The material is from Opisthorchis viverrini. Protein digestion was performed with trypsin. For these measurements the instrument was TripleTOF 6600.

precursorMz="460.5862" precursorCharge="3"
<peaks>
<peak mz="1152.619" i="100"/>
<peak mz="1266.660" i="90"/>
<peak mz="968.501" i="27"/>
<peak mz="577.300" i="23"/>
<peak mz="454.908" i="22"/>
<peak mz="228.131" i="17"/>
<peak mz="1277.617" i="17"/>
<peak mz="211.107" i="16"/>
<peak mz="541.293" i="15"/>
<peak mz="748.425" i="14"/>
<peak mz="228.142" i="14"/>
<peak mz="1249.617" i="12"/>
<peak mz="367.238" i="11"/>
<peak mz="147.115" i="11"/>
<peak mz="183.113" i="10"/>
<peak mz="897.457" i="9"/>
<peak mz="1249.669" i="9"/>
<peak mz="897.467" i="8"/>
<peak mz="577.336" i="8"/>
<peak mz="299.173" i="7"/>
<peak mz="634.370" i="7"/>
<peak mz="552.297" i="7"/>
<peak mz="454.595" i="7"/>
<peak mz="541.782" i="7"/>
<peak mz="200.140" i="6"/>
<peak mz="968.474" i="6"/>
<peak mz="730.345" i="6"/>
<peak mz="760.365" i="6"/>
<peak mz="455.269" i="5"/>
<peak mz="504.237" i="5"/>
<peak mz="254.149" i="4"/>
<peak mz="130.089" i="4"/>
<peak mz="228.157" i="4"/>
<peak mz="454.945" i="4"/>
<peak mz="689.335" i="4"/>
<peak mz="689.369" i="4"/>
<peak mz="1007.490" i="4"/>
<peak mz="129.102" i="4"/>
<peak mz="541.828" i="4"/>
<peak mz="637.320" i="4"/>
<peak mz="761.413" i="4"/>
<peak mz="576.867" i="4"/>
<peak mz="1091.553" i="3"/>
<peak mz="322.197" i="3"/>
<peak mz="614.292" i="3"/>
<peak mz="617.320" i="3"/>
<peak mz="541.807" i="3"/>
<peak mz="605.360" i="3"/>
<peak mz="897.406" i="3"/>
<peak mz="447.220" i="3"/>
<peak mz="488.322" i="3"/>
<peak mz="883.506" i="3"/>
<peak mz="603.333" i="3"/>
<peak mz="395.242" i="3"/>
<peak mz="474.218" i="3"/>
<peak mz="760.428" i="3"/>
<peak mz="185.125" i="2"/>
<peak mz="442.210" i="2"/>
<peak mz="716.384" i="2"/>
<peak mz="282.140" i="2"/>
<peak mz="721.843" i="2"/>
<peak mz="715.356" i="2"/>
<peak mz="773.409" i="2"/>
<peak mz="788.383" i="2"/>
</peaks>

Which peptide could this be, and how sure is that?
LNALAHAHEYLK
ID confidence: 0.99
Competing matches: none

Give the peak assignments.
147.12 y1+ | 552.30 y4+ | 689.37 y5+ | 897.46 y7+ | 968.50 y8+ | 541.29 y9++ | 1152.62 y10+ | 1266.66 y11+ | 228.13 b2+ | 299.17 b3+ | 617.32 b11++ | 129.10 y1-H2O+ | 130.09 y1-NH3+ | 1249.62 y11-NH3+ | 211.11 b2-NH3+ | 282.14 b3-NH3+ | 603.33 b6-NH3+ | 200.14 a2+ | 454.91 prec-NH3+++